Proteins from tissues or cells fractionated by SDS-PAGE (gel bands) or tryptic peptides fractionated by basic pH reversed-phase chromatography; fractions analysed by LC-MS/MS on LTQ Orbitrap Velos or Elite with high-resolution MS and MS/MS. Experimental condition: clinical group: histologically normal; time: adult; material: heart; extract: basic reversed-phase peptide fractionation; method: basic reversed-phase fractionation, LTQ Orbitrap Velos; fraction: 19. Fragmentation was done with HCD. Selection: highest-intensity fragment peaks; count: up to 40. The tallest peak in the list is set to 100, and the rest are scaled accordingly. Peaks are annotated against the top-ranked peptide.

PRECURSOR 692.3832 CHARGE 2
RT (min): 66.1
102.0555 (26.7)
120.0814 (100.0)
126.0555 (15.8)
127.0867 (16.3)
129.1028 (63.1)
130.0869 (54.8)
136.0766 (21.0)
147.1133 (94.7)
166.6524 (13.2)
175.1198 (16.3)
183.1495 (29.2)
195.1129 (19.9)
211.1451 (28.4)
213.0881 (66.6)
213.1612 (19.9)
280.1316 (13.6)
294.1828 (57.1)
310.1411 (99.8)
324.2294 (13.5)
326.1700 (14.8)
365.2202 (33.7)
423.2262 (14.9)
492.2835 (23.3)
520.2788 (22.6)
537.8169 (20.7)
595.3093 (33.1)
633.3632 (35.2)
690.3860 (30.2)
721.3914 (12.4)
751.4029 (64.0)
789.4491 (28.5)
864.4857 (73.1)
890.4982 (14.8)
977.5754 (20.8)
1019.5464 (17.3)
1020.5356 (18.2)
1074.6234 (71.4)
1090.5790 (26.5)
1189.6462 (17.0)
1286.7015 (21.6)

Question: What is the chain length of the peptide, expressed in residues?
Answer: Length: 13 residues.

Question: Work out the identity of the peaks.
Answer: imm(E) (102.0555), imm(F) (120.0814), y1-H2O (129.1028), y1-NH3 (130.0869), y1 (147.1133), internal-PI-CO (183.1495), b2 (195.1129), internal-PI (211.1451), internal-PD (213.0881), y2 (294.1828), b3 (310.1411), internal-PIL (324.2294), internal-DPI (326.1700), y3 (365.2202), internal-PDPI (423.2262), a5 (492.2835), b5 (520.2788), y10(2+) (537.8169), y5 (595.3093), b6 (633.3632), b7 (690.3860), y7 (751.4029), b8 (789.4491), y8 (864.4857), b9 (890.4982), y9 (977.5754), b10 (1019.5464), y10 (1074.6234), b11 (1090.5790), y11 (1189.6462), y12 (1286.7015)

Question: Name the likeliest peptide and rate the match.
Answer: PPDPILGVTEAFK (confidence 0.99)